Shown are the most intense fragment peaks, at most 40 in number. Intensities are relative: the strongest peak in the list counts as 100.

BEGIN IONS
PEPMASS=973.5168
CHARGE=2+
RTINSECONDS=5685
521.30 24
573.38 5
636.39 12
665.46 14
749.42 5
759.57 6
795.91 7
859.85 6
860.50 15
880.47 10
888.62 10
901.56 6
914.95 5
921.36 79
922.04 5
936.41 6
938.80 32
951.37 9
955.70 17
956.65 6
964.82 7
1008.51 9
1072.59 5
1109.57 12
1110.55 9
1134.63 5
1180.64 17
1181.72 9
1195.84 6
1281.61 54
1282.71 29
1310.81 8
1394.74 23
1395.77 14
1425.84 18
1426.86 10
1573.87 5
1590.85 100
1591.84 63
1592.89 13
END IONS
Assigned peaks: 521.30 is y4 | 636.39 is y5 +D | 880.47 is y7 +ML | 1008.51 is y8 +Q | 1109.57 is y9 +T | 1180.64 is y10 +A | 1281.61 is y11 +T | 1394.74 is y12 +I | 1590.85 is y14 +PV | 795.91 is y14^2 | 888.62 is y16^2 +GK | 665.46 is b6 | 938.80 is b9 +TAT | 1310.81 is b12 +QML | 1425.84 is b13 +D | 1573.87 is y14-NH3 | 1110.55 is y9 isotope | 1181.72 is y10 isotope | 1282.71 is y11 isotope | 1395.77 is y12 isotope | 1426.86 is b13 isotope | 1591.84 is y14 isotope
Candidate sequences:
- [+57.0215]-LGKPVITATQMLDSMQR, very likely
PTMs: carbamidomethylation on the N-terminus; Molecular formula: C82H144N24O26S2; Mass error: +3.4 ppm; Matched intensity: 71%; Bonds covered: 10 of 16; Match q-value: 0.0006; Protein's organism: Staphylococcus aureus; Measured neutral mass: 1945.019 Da; Order not shown by the fragments: G2-K3, P4-V5, M11-L12, S14-R17

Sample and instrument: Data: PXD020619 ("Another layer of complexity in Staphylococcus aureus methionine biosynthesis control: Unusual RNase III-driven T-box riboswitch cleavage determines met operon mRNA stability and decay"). Origin (species): Staphylococcus aureus subsp. aureus str. Newman. Conditions of this sample: strain: Newman; material: cells; medium: chemically defined medium without methionine; treatment: methionine addition after methionine deprivation; dose: 10 mM methionine; time: 240 min after methionine addition; method: Orbitrap Elite, label-free. Digest: trypsin. Fragmentation type: CID. Low-resolution MS/MS; allow 0.5 m/z on fragment masses.